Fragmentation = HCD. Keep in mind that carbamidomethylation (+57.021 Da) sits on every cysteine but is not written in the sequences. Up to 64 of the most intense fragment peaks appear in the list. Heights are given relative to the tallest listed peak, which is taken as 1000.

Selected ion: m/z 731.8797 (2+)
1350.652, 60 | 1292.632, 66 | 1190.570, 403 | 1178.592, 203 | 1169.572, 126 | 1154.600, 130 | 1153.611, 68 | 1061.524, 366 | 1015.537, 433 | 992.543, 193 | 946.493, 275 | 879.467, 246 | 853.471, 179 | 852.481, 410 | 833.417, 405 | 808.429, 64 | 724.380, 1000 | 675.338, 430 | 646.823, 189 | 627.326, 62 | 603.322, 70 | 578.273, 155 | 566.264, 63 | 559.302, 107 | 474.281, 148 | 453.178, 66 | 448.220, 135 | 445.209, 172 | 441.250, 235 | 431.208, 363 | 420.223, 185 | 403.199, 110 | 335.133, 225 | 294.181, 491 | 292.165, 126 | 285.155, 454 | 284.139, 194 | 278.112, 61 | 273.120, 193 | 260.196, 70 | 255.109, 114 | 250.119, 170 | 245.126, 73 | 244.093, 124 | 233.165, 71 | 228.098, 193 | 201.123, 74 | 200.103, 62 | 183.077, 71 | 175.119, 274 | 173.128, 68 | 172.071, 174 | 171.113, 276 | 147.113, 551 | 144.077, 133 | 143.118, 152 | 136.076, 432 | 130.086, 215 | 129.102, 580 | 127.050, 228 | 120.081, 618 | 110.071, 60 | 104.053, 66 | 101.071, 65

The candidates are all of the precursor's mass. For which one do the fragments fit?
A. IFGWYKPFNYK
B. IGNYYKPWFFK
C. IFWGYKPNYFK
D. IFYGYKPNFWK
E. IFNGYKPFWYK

Option B: IGNYYKPWFFK.

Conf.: almost certain, 99%
Interpreted peaks: 724.380 = y5; 120.081 = Imm-F; 129.102 = y1-H2O; 147.113 = y1; 294.181 = y2; 285.155 = b3; 1015.537 = y7; 136.076 = Imm-Y; 675.338 = y10(2+); 852.481 = y6; 431.208 = internal-PWF; 171.113 = b2; 441.250 = y3; 335.133 = internal-GNY; 130.086 = y1-NH3; 1178.592 = y8; 284.139 = internal-PW; 646.823 = y9(2+); 420.223 = a4; 172.071 = internal-GN; 250.119 = internal-NY-CO; 578.273 = internal-PWFF; 143.118 = a2; 448.220 = b4; 144.077 = internal-GN-CO; 292.165 = internal-YK; 1169.572 = b9; 559.302 = internal-KPWF; 1292.632 = y9; 627.326 = y4; 278.112 = internal-NY